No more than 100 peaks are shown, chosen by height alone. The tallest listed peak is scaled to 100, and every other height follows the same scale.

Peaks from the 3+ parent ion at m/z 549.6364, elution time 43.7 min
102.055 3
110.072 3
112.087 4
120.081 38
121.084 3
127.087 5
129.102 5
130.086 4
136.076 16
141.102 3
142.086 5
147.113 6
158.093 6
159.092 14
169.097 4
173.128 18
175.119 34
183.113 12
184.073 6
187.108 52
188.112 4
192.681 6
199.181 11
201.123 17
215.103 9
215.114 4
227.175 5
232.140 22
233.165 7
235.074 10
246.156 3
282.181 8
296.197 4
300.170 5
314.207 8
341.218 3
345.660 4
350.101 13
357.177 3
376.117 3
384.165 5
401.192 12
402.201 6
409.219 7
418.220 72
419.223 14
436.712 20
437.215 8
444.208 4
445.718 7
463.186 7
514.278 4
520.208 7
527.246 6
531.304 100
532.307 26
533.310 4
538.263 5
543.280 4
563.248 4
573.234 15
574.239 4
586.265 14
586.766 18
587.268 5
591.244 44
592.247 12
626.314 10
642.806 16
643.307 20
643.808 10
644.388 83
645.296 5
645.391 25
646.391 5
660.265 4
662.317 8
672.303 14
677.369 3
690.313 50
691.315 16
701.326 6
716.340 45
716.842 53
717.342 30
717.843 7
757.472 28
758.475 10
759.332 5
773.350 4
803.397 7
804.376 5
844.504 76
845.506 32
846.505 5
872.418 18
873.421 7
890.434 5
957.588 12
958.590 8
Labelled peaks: 175.119 (y1 +R), 232.140 (y2 +G), 418.220 (y3 +W), 531.304 (y4 +L), 644.388 (y5 +L), 757.472 (y6 +L), 844.504 (y7 +S), 957.588 (y8 +I), 235.074 (b2 +M(ox)S), 350.101 (b3 +D), 463.186 (b4 +L), 520.208 (b5 +G), 591.244 (b6 +A), 690.313 (b7 +V), 803.397 (b8 +I), 890.434 (b9 +S), 158.093 (y1-NH3), 215.114 (y2-NH3), 401.192 (y3-NH3), 514.278 (y4-NH3), 527.246 (b6-CH4SO), 573.234 (b6-H2O), 626.314 (b7-CH4SO), 672.303 (b7-H2O), 872.418 (b9-H2O), 563.248 (a6), 662.317 (a7), 173.128 (int IS-CO), 183.113 (int IS-H2O), 199.181 (int LL-CO), 201.123 (int IS), 227.175 (int LL), 296.197 (int ISL-H2O), 300.170 (int LW), 314.207 (int ISL), 341.218 (int LGAV), 357.177 (int DLGA), 112.087 (Imm-R-NH3), 159.092 (Imm-W), 419.223 (y3 M+1), 532.307 (y4 M+1), 533.310 (y4 M+2), 574.239 (b6-H2O M+1), 592.247 (b6 M+1), 645.391 (y5 M+1), 646.391 (y5 M+2), 691.315 (b7 M+1), 758.475 (y6 M+1), 845.506 (y7 M+1), 846.505 (y7 M+2), 873.421 (b9-H2O M+1), 958.590 (y8 M+1)
Best candidate: M(ox)SDLGAVISLLLWGR - 99%
Modifications: oxidation on M1; Elemental formula: C74H123N19O21S; Bond coverage: 13 of 14; Protein's organism: Homo sapiens; Observed mass: 1645.887 Da

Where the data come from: The sample was obtained from Homo sapiens. Sample details: material: blood plasma; clinical group: obesity; extract: undepleted plasma digest. Proteolysis: trypsin. MS/MS fragmentation: HCD.